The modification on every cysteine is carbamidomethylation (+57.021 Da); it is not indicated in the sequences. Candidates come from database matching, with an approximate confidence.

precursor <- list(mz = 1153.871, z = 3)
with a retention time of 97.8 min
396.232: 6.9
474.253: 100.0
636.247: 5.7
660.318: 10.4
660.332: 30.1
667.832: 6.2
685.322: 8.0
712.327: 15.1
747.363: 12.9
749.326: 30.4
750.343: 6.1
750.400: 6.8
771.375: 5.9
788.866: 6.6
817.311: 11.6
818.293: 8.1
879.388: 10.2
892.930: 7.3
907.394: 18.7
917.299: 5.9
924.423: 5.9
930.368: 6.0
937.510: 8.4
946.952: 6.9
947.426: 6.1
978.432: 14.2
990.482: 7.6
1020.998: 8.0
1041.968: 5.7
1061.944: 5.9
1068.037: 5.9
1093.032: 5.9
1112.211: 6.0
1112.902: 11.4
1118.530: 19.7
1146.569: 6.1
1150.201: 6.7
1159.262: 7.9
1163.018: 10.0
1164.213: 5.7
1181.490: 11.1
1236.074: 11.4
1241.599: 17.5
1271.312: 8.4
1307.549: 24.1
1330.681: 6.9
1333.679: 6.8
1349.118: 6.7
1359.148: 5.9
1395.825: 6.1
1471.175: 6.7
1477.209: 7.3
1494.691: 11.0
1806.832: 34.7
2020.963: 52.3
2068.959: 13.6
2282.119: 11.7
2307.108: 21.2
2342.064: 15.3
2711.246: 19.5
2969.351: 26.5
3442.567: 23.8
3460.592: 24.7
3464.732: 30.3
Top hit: M[Oxidation]SICQLGALQCLGQTFTLLQDSACSWPETK, probability 90%
Mods: oxidation on M1; Cleavages seen: 10 of 29; Protein: Complement component C7 (c7b, A0A6P6M1N7); Precursor neutral mass: 3458.591 Da; Stretches of unproven order: M1-Q5, G7-L9, C11-L12, G13-S22, P27-K30
Peak assignments: 474.253 y4 | 636.247 b5 | 660.332 y5 | 747.363 y6 | 749.326 b6 | 907.394 y7 | 978.432 y8 | 990.482 b9 | 1118.530 b10 | 1163.018 y20-NH3(2+) | 1806.832 b16-H2O | 2020.963 b18-H2O | 2068.959 y18 | 2342.064 y20 | 2711.246 y24

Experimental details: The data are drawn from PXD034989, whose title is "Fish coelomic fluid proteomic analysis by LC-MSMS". Proteins were proteolysed with trypsin. For these measurements the instrument was timsTOF Pro.